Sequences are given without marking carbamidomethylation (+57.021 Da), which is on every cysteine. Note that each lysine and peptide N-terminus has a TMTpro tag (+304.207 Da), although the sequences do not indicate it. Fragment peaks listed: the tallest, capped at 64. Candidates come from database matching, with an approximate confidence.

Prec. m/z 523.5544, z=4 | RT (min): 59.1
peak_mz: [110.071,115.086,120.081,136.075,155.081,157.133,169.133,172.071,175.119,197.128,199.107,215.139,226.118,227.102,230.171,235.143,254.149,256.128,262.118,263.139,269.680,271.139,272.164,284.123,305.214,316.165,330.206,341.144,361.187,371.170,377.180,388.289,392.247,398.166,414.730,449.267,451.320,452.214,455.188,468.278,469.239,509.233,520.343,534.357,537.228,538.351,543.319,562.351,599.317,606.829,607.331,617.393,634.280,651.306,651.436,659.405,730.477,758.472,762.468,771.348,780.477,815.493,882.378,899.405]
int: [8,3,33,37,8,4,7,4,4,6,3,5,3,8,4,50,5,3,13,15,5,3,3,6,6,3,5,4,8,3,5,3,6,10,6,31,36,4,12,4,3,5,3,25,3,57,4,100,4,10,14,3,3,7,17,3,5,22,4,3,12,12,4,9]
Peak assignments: 562.35: b3, 538.35: y2, 451.32: y1, 449.27: b2, 534.36: a3, 758.47: b5, 651.44: y3, 815.49: b6, 780.48: y4, 398.17: int(GPEN), 155.08: int(GP), 227.10: int(PE), 169.13: int(PV-CO), 284.12: int(GPE), 392.25: b1, 305.21: whole tag, 197.13: int(PV), 730.48: a5, 254.15: int(PVG), 269.68: y2++, 341.14: int(PEN), 172.07: int(NG), 762.47: y4-H2O, 199.11: int(PE-CO), 520.34: y2-H2O, 659.41: b4, 271.14: int(NGV)
Likeliest peptide: SGLPVGPENGVELSK
Match confidence: 99%
Mods: only the fixed ones; Elemental formula: C80[13C]14H157N19[15N]4O29; Theoretical neutral mass: 2090.1869 Da; Error: +0.8 ppm; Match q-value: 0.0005; Species: Homo sapiens; Observed mass: 2090.188 Da; Residues the ladder does not order: P7-V11

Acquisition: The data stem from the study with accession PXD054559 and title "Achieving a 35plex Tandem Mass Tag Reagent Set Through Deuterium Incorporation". In terms of species, the sample is from Homo sapiens. Sample details: material: cells. Peptides were produced with trypsin as the protease. Fragmented by HCD.